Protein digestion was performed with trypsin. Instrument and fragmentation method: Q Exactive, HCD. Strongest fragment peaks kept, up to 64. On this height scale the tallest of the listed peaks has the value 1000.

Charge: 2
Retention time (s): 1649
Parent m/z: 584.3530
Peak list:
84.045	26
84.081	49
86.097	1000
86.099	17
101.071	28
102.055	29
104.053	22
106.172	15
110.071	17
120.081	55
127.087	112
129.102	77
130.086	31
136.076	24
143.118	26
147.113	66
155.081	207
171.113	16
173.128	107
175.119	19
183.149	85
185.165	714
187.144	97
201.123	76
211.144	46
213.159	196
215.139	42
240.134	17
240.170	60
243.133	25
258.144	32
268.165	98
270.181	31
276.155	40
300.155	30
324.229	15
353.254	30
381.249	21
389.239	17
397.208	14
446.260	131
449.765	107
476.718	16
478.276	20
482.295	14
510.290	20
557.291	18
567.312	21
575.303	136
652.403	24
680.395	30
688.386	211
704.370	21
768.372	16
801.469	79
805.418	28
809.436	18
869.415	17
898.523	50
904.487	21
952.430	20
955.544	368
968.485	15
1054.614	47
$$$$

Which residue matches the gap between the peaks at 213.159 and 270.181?
The distance between the peaks is 57.022, which fits the residue mass of glycine (G), 57.021.

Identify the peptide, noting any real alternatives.
IVGPIIEGLEK
How sure: confident, 99%
Competing matches: none

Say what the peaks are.
y1 at 147.113; y2 at 276.155; y3 at 389.239; y4 at 446.260; y5 at 575.303; y6 at 688.386; y7 at 801.469; y8 at 898.523; y8^2+ at 449.765; y9 at 955.544; y9^2+ at 478.276; y10 at 1054.614; b2 at 213.159; b3 at 270.181; y1-H2O at 129.102; y1-NH3 at 130.086; y2-H2O at 258.144; y5-H2O at 557.291; a2 at 185.165; internal-GP-CO at 127.087; internal-GL-CO at 143.118; internal-GP at 155.081; internal-GL at 171.113; internal-PI-CO at 183.149; internal-PI at 211.144; internal-IE-CO at 215.139; internal-IE at 243.133; internal-GPI at 268.165; internal-IEG at 300.155; internal-PII at 324.229; internal-GPII at 381.249; internal-PIIEG at 510.290; immonium E-H2O at 84.045; immonium K-NH3 at 84.081; immonium L/I at 86.097; immonium E at 102.055

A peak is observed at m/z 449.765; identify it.
The annotation at m/z 449.765 is y8^2+, which stands for the last 8 residues (PIIEGLEK), charge 2+.